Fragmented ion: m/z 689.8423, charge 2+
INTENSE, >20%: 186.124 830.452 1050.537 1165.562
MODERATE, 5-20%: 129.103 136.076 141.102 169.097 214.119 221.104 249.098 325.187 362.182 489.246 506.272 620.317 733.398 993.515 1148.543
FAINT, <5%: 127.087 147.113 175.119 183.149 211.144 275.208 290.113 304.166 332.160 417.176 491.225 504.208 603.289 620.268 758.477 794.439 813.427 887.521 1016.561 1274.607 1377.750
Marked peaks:
175.119: y(1) +R
506.272: y(4) +PYA
620.317: y(5) +N
733.398: y(6) +I
830.452: y(7) +P
993.515: y(8) +Y
1050.537: y(9) +G
1165.562: y(10) +N[Deamidated]
214.119: b(2) +NV
489.246: y(4)-NH3
603.289: y(5)-NH3
813.427: y(7)-NH3
1148.543: y(10)-NH3
186.124: a(2)
183.149: internal PI-CO
211.144: internal PI
325.187: internal PIN
332.160: internal PYA
136.076: imm. Y
Likeliest peptide: NVN[Deamidated]GYPINPYAR [almost certain]
Mods: deamidation on N3
Monoisotopic mass: 1377.6677 Da
Precursor mass error: +1.7 ppm
Share of listed intensity explained: 79%
From protein: V-type ATP synthase beta chain (atpB, A0A0B7GQB5)
Protein positions: 111-122
Measured neutral mass: 1377.670 Da
Stretches of unproven order: N1-V2, P9-A11

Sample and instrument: The digestion used trypsin. MS used: Q Exactive.